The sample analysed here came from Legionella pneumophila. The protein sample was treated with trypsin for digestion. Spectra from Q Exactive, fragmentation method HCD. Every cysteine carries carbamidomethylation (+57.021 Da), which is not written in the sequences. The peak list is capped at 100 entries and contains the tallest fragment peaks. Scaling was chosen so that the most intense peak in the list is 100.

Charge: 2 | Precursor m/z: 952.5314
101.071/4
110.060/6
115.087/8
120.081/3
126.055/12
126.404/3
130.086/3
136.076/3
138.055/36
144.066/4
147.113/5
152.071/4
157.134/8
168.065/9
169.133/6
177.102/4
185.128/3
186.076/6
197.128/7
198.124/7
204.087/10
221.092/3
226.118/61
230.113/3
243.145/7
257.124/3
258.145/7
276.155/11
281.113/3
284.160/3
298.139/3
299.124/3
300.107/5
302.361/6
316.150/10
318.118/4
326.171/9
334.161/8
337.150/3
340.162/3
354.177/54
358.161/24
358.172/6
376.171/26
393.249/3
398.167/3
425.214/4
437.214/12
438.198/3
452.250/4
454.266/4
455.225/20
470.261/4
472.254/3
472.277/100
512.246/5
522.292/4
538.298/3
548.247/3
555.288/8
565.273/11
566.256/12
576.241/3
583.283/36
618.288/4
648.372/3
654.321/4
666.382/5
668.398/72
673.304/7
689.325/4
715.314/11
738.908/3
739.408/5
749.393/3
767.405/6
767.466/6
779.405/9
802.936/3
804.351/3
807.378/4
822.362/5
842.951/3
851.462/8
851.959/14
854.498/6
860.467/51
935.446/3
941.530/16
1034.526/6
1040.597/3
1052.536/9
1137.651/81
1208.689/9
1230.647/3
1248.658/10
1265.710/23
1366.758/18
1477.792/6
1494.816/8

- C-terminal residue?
  That is lysine (K).

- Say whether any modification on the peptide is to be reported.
  None.

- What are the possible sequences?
    AIPQQTGAPVSSVPVPVEK, probability 99%

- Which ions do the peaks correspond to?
  147.113 y1, 276.155 y2, 472.277 y4, 668.398 y6, 767.466 y7, 854.498 y8, 941.530 y9, 1040.597 y10, 1137.651 y11, 1208.689 y12, 1265.710 y13, 1366.758 y14, 1494.816 y15, 860.467 y17++, 185.128 b2, 538.298 b5, 767.405 b8, 130.086 y1-NH3, 258.145 y2-H2O, 454.266 y4-H2O, 1477.792 y15-NH3, 738.908 y15-H2O++, 802.936 y16-H2O++, 851.462 y17-H2O++, 851.959 y17-NH3++, 749.393 b8-H2O, 157.134 a2, 739.408 a8, 169.133 int PV-CO, 197.128 int PV, 198.124 int PQ-CO, 226.118 int PQ, 230.113 int QT, 257.124 int QQ, 284.160 int PVS, 326.171 int PVE, 340.162 int QQT-H2O, 354.177 int PQQ, 358.172 int QQT, 393.249 int VPVP, 455.225 int PQQT, 470.261 int PVSSV, 512.246 int PQQTG, 522.292 int PVPVE, 583.283 int PQQTGA, 101.071 Q immonium

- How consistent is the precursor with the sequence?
  Compared with the calculated m/z (952.5280), the error amounts to +3.6 ppm.

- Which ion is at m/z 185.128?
  That peak, m/z 185.128, is b2: the first 2 residues (AI), charge 1+.